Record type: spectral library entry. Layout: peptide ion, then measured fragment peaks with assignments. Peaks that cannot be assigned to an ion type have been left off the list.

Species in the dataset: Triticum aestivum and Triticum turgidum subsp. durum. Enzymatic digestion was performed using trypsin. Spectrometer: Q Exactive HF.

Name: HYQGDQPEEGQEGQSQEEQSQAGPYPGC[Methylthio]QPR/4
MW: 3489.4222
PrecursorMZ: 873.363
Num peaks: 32
101.071 6 Q immonium
102.055 10 E immonium
110.071 5 H immonium
136.076 6 Y immonium
155.081 7 int(GP)
175.119 5 y(1)
186.087 4 int(QG)
209.092 5 int(PE-H2O)
216.097 6 int(QS)
227.102 11 int(PE)
272.171 7 y(2)
301.129 8 b(2)
356.143 8 b(6)-H2O^2+
411.173 6 b(3)-H2O
413.165 4 int(PEEG)
541.222 5 int(PEEGQ)
601.236 14 b(5)
606.245 4 y(5)
670.262 6 int(PEEGQE)
686.272 4 y(6)-NH3
703.298 100 y(6)
729.293 65 b(6)
866.360 4 y(7)
937.365 5 b(8)-H2O
938.350 4 b(8)-NH3
955.375 67 b(8)
963.412 45 y(8)
1020.433 65 y(9)
1038.414 22 y(19)-NH3^2+
1091.474 27 y(10)
1219.526 4 y(11)
1269.507 6 b(11)
Certainty: 0.99

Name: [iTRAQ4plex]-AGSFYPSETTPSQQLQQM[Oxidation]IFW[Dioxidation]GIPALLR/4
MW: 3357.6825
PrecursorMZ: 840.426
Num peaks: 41
101.071 8 Q immonium
102.055 4 E immonium
120.081 8 F immonium
136.075 13 Y immonium
157.097 4 int(PS-CO)
167.081 7 int(PS-H2O)
169.097 4 int(PA)
175.119 8 y(1)
185.092 16 int(PS)
282.180 6 int(IPA)
288.203 5 y(2)
295.139 4 int(PSQ-H2O)
313.150 4 int(PSQ)
342.186 5 b(3)-H2O
360.198 8 b(3)
441.208 13 int(PSQQ)
472.322 5 y(4)
479.283 8 y(8)^2+
489.258 19 b(4)-H2O
507.266 38 b(4)
552.348 5 y(5)-NH3
554.290 8 int(PSQQL)
569.375 97 y(5)
642.334 30 a(5)
670.329 100 b(5)
682.345 4 int(PSQQLQ)
682.462 4 y(6)
739.480 32 y(7)
836.402 11 b(7)-H2O
854.417 8 b(7)
965.452 5 b(8)-H2O
983.454 20 b(8)
1066.495 9 b(9)-H2O
1084.488 4 b(9)
1087.586 5 y(18)^2+
1104.614 61 y(9)
1167.534 27 b(10)-H2O
1185.541 6 b(10)
1217.700 26 y(10)
1300.737 11 y(11)-CH4SO
1492.772 5 y(12)
Certainty: 0.90